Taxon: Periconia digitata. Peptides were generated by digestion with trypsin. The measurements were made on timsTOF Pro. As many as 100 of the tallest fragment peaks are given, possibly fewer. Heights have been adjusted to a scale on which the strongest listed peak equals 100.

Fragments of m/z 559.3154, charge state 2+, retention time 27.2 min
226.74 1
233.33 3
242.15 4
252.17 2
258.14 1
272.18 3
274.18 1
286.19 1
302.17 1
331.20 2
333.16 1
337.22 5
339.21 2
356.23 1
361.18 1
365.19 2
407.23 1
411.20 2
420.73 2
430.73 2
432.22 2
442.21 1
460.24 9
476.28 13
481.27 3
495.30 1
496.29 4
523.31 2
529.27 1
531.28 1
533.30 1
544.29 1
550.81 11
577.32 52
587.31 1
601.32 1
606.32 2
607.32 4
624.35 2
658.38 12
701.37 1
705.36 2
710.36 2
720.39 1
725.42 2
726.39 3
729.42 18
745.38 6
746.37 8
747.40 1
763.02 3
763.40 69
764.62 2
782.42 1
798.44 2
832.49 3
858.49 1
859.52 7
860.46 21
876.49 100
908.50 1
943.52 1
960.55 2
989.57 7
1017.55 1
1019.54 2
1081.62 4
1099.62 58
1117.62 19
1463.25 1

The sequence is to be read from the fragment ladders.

Precursor neutral mass is 1116.616 Da (m/z 559.3154, charge state 2+).

y series, C-terminal residue first, counted from water plus a proton (19.018):
y2 274.18: +255.16 = a gap (could be R + V, in either order)
y4 476.28: +202.10 = possibly T + T
y5 577.32: +101.04 = T
y6 763.40: +186.08 = W
y7 876.49: +113.09 = L/I
y8 989.57: +113.08 = L/I
From the last y ion to the whole peptide (MH+): 128.05 = Q

Beginning at a proton (1.007), read the b ions from the N-terminus:
b2 242.15: +241.14 = a gap (could be L/I + Q, in either order)
b ion 943.52: +701.37 = a stretch of undetermined residues
MH+ minus water minus the last b ion: 156.09 = R

Across the two ladders, b 943.52 to the complement of y 274.18: 99.07 = V

These steps get as far as QLLWT(202.10 Da)VR, leaving the gaps open. L = Leu or Ile.

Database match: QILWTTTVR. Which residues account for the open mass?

Gap 202.10 -> TT (202.095)
Calculated mass 1116.629 Da; observed 1116.616 Da.

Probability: 99%
Annotated peaks: {"y7": 876.49, "y6": 763.40, "y5": 577.32, "y4": 476.28, "precursor-NH3 2+": 550.81, "y6-NH3": 746.37, "y8": 989.57, "y6-H2O": 745.38, "b3-H2O": 337.22, "b2": 242.15, "b6-NH3": 726.39, "b5-H2O": 624.35, "b8": 943.52, "TTV internal": 302.17, "y2": 274.18, "y7-H2O": 858.49}